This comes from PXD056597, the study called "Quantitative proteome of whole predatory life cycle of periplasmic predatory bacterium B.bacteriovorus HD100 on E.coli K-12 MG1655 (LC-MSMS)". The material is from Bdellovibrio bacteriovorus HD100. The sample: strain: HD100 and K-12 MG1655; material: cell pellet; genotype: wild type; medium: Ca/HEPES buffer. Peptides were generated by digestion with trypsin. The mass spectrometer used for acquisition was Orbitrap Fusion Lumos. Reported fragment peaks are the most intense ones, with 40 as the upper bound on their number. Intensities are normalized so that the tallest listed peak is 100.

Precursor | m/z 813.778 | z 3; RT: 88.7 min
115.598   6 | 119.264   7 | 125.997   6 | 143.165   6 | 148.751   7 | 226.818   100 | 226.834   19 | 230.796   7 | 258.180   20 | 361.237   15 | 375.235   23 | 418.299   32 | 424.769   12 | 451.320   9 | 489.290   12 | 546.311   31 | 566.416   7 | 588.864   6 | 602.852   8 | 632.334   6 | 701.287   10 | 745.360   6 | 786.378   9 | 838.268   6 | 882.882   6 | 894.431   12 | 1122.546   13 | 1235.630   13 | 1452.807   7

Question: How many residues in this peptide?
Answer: Number of residues: 18.

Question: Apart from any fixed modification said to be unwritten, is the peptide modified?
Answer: Yes, as follows: a TMTpro tag on the N-terminus.

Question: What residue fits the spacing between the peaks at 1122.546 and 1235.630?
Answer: The gap equals 113.084 and corresponds to leucine or isoleucine (L/I), which has a residue mass of 113.084.

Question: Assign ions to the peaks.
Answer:
  632.334 y5
  894.431 y7
  1122.546 y9
  1235.630 y10
  418.299 b1
  375.235 b4^2
  424.769 b5^2
  489.290 b6^2
  546.311 b7^2
  602.852 b8^2

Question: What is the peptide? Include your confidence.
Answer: [+304.2071]-IPPHVENIILDFDSLEQR
Confidence: very strong, 99%

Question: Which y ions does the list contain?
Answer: y5, y7, y9 and y10.

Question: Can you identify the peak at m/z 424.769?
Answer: The ion b5^2 gives the peak at m/z 424.769; it corresponds to the first 5 residues (IPPHV), charge 2+.

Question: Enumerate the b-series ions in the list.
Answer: b1, b4, b5, b6, b7 and b8.

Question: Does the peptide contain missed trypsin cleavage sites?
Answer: Missed cleavages: none.